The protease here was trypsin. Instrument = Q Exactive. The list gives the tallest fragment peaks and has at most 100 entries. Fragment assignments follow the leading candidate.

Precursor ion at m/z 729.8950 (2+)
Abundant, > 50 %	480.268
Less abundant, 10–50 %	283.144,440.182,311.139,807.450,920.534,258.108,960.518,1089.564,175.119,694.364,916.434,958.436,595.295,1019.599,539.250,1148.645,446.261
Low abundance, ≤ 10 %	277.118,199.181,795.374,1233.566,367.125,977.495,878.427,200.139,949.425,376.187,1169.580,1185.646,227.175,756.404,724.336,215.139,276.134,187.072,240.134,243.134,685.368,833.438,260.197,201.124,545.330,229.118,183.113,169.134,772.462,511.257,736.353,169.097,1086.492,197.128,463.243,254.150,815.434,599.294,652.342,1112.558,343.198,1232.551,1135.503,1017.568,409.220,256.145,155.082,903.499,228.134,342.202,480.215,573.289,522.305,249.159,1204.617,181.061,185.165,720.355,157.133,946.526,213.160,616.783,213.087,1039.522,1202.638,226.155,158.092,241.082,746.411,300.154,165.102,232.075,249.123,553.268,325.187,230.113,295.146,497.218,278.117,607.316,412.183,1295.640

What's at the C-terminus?
R = arginine.

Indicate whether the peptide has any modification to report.
No.

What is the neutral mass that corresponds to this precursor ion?
Using (m/z − 1.00728) × 2, the mass is 1457.775 Da.

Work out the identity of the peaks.
y1+ +R = 175.119, y4+ +PAH = 480.268, y5+ +D = 595.295, y6+ +V = 694.364, y7+ +L = 807.450, y8+ +I = 920.534, y9+ +V = 1019.599, y10+ +E = 1148.645, b2+ +FY = 311.139, b3+ +E = 440.182, b4+ +V = 539.250, y1-NH3+ = 158.092, y4-NH3+ = 463.243, y8-NH3+ = 903.499, a2+ = 283.144, a3+ = 412.183, a4+ = 511.257, int(PA) = 169.097, int(VI-CO) = 185.165, int(EV-CO) = 201.124, int(DP) = 213.087, int(VI) = 213.160, int(EV) = 229.118, int(EVI) = 342.202

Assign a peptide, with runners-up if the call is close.
FYEVILVDPAHR
Confidence in the match: 0.99
Likely interfering peptide: LIFQYASFNNSR (2+), giving b2+ = 227.175, y6+ = 724.336, y7+ = 795.374, y8+ = 958.436, y9+ = 1086.492, y10+ = 1233.566